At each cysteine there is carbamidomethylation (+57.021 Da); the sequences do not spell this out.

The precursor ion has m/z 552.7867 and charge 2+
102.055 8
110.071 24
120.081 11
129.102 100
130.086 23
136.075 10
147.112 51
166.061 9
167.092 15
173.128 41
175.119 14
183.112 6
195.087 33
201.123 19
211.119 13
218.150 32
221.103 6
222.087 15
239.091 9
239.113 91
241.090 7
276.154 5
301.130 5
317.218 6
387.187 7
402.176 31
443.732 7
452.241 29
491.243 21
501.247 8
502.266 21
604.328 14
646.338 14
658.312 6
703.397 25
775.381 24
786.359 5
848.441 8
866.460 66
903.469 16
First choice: THYVLGTDAK (confidence 0.99)
PTMs: none | Precursor mass error: -2.1 ppm | Matched intensity: 67% | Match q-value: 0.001 | Protein match: Ricin B lectin domain-containing protein (AXG93_2646s1090, A0A176W4Q4) | Location: 315-324 | Protein's organism: Marchantia polymorpha | Neutral mass: 1103.559 Da | Residues the ladder does not order: G6-D8
Assignments: {"147.112": "y1", "218.150": "y2", "491.243": "y5", "604.328": "y6", "703.397": "y7", "866.460": "y8", "502.266": "y9^2", "239.113": "b2", "402.176": "b3", "501.247": "b4", "129.102": "y1-18", "130.086": "y1-17", "201.123": "y2-17", "848.441": "y8-18", "221.103": "b2-18", "211.119": "a2", "301.130": "int HY", "387.187": "int LGTD", "110.071": "H immonium", "136.075": "Y immonium"}

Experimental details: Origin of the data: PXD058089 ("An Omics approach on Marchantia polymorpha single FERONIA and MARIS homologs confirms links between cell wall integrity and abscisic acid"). Organism of origin: Marchantia polymorpha. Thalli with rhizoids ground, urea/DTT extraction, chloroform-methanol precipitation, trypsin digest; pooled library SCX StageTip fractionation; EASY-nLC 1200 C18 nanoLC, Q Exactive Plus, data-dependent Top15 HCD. Conditions of this sample: run type: fraction series; material: thallus with rhizoids; pooled conditions: Tak-1, Tak-2, Mpfer-1, Mpmri-1; extract: strong cation exchange fractionation; fraction: SCX fraction 8. Proteolytic enzyme: trypsin. How were the spectra acquired? On Q Exactive Plus, using HCD.